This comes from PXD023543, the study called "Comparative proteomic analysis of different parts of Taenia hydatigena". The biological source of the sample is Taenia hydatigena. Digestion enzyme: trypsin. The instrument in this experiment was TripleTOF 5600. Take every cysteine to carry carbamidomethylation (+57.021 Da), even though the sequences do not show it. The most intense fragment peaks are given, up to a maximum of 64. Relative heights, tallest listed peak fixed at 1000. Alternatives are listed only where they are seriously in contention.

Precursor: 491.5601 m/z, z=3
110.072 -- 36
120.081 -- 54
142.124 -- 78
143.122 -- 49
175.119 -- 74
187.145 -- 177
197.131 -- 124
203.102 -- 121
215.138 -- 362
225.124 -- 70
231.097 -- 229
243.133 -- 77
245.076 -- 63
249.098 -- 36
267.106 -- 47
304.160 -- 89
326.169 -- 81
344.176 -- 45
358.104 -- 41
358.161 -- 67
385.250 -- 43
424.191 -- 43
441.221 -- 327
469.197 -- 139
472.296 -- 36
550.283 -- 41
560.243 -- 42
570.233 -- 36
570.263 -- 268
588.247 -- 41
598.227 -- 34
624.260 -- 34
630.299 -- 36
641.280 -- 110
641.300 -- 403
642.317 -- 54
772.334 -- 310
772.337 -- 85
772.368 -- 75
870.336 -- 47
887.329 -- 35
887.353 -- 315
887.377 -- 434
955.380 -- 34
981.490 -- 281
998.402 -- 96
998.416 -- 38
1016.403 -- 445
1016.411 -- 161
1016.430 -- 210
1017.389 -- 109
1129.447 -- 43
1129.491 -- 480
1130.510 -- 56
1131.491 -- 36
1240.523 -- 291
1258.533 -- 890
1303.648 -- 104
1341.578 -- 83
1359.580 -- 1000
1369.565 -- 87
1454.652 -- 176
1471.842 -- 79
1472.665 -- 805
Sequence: ITELEDMAEHER
Chance of being right: 0.99
Also possible: -
PTMs: none
Calculated mass: 1471.6613 Da
Precursor error: -1.9 ppm
Cleavages seen: 11 of 11
Order not shown by the fragments: none
Peak labels: [(110.072, "immonium H"), (175.119, "y(1)"), (187.145, "a(2)"), (197.131, "b(2)-H2O"), (203.102, "int. TE-CO"), (215.138, "b(2)"), (225.124, "int. EL-H2O"), (231.097, "int. TE"), (243.133, "int. EL"), (245.076, "int. ED"), (249.098, "int. EH-H2O"), (267.106, "int. EH"), (304.160, "y(2)"), (326.169, "b(3)-H2O"), (344.176, "b(3)"), (358.161, "int. LED"), (424.191, "y(3)-NH3"), (441.221, "y(3)"), (570.263, "y(4)"), (641.300, "y(5)"), (772.337, "y(6)"), (870.336, "y(7)-NH3"), (887.377, "y(7)"), (998.402, "y(8)-H2O"), (1016.411, "y(8)"), (1129.491, "y(9)"), (1240.523, "y(10)-H2O"), (1258.533, "y(10)"), (1341.578, "y(11)-H2O"), (1359.580, "y(11)"), (1472.665, "p")]